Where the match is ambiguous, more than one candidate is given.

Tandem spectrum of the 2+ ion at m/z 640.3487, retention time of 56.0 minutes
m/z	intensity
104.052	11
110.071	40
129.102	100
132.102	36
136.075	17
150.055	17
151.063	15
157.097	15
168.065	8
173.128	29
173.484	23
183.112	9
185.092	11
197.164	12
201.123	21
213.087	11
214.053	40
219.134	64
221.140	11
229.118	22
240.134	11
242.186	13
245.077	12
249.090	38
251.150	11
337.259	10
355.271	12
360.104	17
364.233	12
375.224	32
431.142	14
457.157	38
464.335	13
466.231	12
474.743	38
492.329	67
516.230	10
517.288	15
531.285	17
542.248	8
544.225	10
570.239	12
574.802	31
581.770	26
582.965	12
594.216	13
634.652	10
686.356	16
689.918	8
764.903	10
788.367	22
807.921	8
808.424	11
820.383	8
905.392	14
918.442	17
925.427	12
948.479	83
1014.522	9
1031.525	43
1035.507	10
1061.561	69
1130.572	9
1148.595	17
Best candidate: KLIHPDEDISL, 99%
PTMs: none | Chemical formula: C57H94N14O19 | Mass error: +0.7 ppm | Backbone bonds with an ion: 6 of 10 | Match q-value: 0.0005 | Stretches of unproven order: K1-L2, P5-D8
Peak annotations: imm. H 110.07 | y1 132.10 | internal-PD-CO 185.09 | y2-H2O 201.12 | internal-PD 213.09 | y2 219.13 | internal-DI 229.12 | b2 242.19 | internal-DE 245.08 | internal-IH 251.15 | b3-H2O 337.26 | b3 355.27 | internal-DED 360.10 | internal-LIH 364.23 | internal-PDED 457.16 | a4 464.34 | b8-NH3++ 466.23 | b8++ 474.74 | b4 492.33 | b9++ 531.29 | internal-PDEDI 570.24 | b10++ 574.80 | y7 788.37 | y8 925.43 | b8 948.48 | b9 1061.56 | b10 1148.60

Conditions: Organism of origin: Homo sapiens. The sample: run type: fraction series; strain: SK-N-MC expressing HLA-A*02:01; material: cells; health: Ewing sarcoma; treatment: interferon gamma; dose: 100 IU/mL; time: 24 h; extract: HLA class I peptides (bb7.2 immunoprecipitation); fraction: 10. A protease was not used on the sample before the peptides were measured. Tandem mass spectra were obtained on Orbitrap Fusion by means of HCD fragmentation.